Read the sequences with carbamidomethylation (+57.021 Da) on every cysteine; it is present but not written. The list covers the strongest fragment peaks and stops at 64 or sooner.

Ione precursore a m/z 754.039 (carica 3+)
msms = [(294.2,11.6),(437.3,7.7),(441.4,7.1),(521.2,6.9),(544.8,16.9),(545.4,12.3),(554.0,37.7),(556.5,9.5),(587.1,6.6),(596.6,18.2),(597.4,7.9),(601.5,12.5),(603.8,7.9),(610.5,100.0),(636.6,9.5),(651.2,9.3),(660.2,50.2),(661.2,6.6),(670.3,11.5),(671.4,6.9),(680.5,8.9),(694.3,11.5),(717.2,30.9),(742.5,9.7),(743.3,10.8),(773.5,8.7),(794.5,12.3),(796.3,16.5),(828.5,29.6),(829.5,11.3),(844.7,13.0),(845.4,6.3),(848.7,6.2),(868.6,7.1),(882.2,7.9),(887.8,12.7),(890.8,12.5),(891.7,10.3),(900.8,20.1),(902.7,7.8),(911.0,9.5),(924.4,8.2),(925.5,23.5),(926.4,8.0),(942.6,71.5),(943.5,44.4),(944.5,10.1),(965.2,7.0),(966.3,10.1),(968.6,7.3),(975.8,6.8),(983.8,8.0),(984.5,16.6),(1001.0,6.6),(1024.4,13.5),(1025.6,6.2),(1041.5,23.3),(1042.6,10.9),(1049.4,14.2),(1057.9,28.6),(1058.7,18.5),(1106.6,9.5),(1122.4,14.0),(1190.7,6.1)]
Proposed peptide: CYIKDPLSELVNASNDFFK
Confidence: secure, 99%
Lower-ranked matches: n/a
Elemental formula: C102H154N24O32S
Explained intensity: 59%
Backbone bonds with an ion: 13 of 18
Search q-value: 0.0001
From protein: Uncharacterized protein (Tb07.28B13.610, Q57WG1)
Organism: Trypanosoma brucei
Observed mass: 2259.095 Da
Assignments:
ion	m/z
y2	294.2
y3	441.4
y4	556.5
y5	670.3
y7	828.5
y8	942.6
y9	1041.5
y13++	742.5
y15++	848.7
b3	437.3
b5	680.5
b9	1106.6
b9++	554.0
b10++	610.5
b11++	660.2
b12++	717.2
b14++	796.3
b18++	1057.9
y8-H2O	924.4
y8-NH3	925.5
b10-H2O++	601.5
y7 isotope	829.5
y8-NH3 isotope	926.4
y8 isotope	943.5
y9 isotope	1042.6

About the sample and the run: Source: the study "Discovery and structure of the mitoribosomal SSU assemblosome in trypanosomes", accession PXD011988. Organism of origin: Trypanosoma brucei brucei TREU927. Sample conditions: strain: TREU927; material: affinity-purified mitoribosomal small subunit assembly intermediate. Peptides were produced with trypsin as the protease. Note that the instrument was LTQ Orbitrap Elite. The fragment scans are low resolution (about ±0.5 m/z).